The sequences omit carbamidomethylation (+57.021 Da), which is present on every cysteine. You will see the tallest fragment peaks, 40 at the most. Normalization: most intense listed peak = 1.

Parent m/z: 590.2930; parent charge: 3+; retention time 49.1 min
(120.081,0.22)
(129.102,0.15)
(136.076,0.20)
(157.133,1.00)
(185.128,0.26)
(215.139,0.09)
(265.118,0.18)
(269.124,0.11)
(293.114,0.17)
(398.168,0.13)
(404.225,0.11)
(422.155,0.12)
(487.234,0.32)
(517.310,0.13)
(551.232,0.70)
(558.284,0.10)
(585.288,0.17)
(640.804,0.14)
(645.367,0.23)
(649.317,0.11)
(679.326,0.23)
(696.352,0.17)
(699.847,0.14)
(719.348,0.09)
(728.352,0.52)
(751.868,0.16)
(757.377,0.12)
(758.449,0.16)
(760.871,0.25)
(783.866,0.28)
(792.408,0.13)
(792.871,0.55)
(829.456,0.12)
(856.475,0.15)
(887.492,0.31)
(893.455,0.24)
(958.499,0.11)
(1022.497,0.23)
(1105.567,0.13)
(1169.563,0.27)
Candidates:
  ALEGTQFETLKPCM[Oxidation]K: near certain, 99%
Calculated mass: 1767.8535 Da | Precursor error: +2.0 ppm | Share of listed intensity explained: 74% | Bond coverage: 10 of 14 | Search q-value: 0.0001 | Protein's organism: Pisum sativum | Measured neutral mass: 1767.857 Da | Order not fixed by the main ion series: A1-L2, P12-K15
Identified fragments:
(120.081,0.22) imm. F
(129.102,0.15) y1-18
(136.076,0.20) none
(157.133,1.00) a2
(185.128,0.26) b2
(215.139,0.09) int TL
(265.118,0.18) none
(269.124,0.11) none
(293.114,0.17) none
(398.168,0.13) none
(404.225,0.11) none
(422.155,0.12) none
(487.234,0.32) y4-64
(517.310,0.13) none
(551.232,0.70) y4
(558.284,0.10) none
(585.288,0.17) y9(2+)
(640.804,0.14) y10-17(2+)
(645.367,0.23) none
(649.317,0.11) y10(2+)
(679.326,0.23) y5
(696.352,0.17) y12-64(2+)
(699.847,0.14) y11(2+)
(719.348,0.09) y12-18(2+)
(728.352,0.52) y12(2+)
(751.868,0.16) none
(757.377,0.12) none
(758.449,0.16) none
(760.871,0.25) y13-64(2+)
(783.866,0.28) y13-18(2+)
(792.408,0.13) y6
(792.871,0.55) y13(2+)
(829.456,0.12) y7-64
(856.475,0.15) none
(887.492,0.31) none
(893.455,0.24) y7
(958.499,0.11) y8-64
(1022.497,0.23) y8
(1105.567,0.13) y9-64
(1169.563,0.27) y9

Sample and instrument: The biological material was derived from Lathyrus oleraceus. Conditions of this sample: material: chloroplast membrane fraction; extract: sucrose gradient membrane fraction, in-gel tryptic digest. The digesting enzyme was trypsin. Source instrument: Orbitrap Eclipse.